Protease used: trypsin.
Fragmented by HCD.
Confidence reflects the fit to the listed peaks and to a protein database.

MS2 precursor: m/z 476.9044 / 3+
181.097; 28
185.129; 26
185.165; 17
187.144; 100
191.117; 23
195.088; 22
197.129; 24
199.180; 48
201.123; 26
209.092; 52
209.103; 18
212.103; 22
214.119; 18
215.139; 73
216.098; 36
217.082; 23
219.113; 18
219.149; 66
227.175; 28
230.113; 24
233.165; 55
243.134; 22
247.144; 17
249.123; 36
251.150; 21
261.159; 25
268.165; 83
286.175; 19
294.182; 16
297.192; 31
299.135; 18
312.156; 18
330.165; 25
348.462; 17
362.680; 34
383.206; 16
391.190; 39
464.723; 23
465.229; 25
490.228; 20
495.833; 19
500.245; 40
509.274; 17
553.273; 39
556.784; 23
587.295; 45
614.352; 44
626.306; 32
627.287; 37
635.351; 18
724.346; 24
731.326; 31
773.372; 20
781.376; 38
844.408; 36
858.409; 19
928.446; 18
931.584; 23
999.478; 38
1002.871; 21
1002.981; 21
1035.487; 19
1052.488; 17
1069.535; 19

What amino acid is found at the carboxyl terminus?
That is histidine (H).

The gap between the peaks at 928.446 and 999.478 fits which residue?
The spacing of 71.032 matches alanine (A), whose residue mass is 71.037.

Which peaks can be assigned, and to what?
383.206  y3
587.295  y5
724.346  y6
362.680  y6++
781.376  y7
391.190  y7++
928.446  y8
464.723  y8++
999.478  y9
500.245  y9++
556.784  y10++
216.098  b3
251.150  y2-H2O
299.135  b4-H2O
212.103  int(GAT-H2O)
230.113  int(GAT)
268.165  int(ATL-H2O)
286.175  int(ATL)
465.229  y8++ 13C

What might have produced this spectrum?
* SGATLAFGHGFNIH | almost certain, 99%

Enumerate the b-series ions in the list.
b3.

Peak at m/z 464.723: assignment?
mz=464.723; ion=y8++; description=the last 8 residues (FGHGFNIH), charge 2+